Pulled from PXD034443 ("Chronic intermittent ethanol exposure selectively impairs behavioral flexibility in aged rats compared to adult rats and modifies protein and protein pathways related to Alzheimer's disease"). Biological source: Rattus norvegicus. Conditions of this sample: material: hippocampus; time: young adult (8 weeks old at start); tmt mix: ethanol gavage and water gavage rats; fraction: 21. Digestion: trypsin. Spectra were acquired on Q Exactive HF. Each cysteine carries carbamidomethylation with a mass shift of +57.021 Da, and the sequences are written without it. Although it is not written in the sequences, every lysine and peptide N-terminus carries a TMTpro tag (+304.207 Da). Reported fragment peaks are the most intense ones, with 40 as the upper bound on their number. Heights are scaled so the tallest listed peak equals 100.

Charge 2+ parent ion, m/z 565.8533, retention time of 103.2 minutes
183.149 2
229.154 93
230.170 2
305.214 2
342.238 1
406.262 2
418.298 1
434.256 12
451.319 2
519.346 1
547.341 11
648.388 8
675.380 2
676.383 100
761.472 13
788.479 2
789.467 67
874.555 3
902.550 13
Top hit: ELEIIPL [0.95]
Modifications: only the fixed ones | Molecular formula: C47[13C]7H92N8[15N]2O15 | Monoisotopic mass: 1129.6919 Da | Bonds covered: 5 of 6 | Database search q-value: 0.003 | Protein: Inositol monophosphatase 1 (Impa1, P97697) | Location: 265-271 | Observed mass: 1129.692 Da | Order not shown by the fragments: P6-L7
Fragment annotation:
229.154 → y2
305.214 → whole tag
342.238 → y3
406.262 → a1
434.256 → b1
519.346 → a2
547.341 → b2
648.388 → a3
676.383 → b3
761.472 → a4
789.467 → b4
874.555 → a5
902.550 → b5